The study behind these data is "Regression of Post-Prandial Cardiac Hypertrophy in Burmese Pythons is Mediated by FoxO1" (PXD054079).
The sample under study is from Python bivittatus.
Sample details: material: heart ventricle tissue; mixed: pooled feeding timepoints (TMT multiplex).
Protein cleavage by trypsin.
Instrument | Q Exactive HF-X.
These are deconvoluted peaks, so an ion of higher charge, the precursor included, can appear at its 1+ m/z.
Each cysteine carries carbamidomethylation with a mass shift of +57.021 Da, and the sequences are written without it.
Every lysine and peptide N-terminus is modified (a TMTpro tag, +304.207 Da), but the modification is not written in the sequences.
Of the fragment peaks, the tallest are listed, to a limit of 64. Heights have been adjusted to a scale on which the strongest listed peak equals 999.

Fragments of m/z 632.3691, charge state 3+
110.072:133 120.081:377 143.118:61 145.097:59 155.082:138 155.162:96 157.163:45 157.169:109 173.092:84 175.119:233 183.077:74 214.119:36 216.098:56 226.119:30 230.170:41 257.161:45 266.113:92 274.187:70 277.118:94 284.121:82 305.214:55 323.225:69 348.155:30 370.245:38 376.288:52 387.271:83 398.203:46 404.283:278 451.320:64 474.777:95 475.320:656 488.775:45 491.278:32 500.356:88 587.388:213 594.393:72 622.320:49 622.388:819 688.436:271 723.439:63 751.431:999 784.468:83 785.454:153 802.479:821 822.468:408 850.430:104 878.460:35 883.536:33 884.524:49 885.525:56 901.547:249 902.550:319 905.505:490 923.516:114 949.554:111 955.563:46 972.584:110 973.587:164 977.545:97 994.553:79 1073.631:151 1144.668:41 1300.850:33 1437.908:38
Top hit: VAFEATAVNTSLLVR
Assignment confidence: 99%
Formula: C79[13C]7H144N20[15N]2O25
Calculated mass: 1894.0849 Da
Precursor error: +0.3 ppm
Organism: Python bivittatus
Measured neutral mass: 1894.085 Da
Stretches of unproven order: none
What each peak is:
F immonium	120.081
internal AT-CO	145.097
internal AT-H2O	155.082
internal AT	173.092
y1+	175.119
internal VN	214.119
internal NT	216.098
y2-NH3+	257.161
y2+	274.187
internal FE	277.118
cleaved tag	305.214
internal AFE	348.155
y3-NH3+	370.245
a1+	376.288
y3+	387.271
b1+	404.283
b2+	475.320
y4+	500.356
y5+	587.388
a3+	594.393
b3+	622.388
y6+	688.436
a4+	723.439
b4+	751.431
y7-H2O+	784.468
y7-NH3+	785.454
y7+	802.479
b5+	822.468
y8-H2O+	883.536
y8-NH3+	884.524
y8+	901.547
b6-H2O+	905.505
b6+	923.516
y9-NH3+	955.563
y9+	972.584
b7+	994.553
y10+	1073.631
y11+	1144.668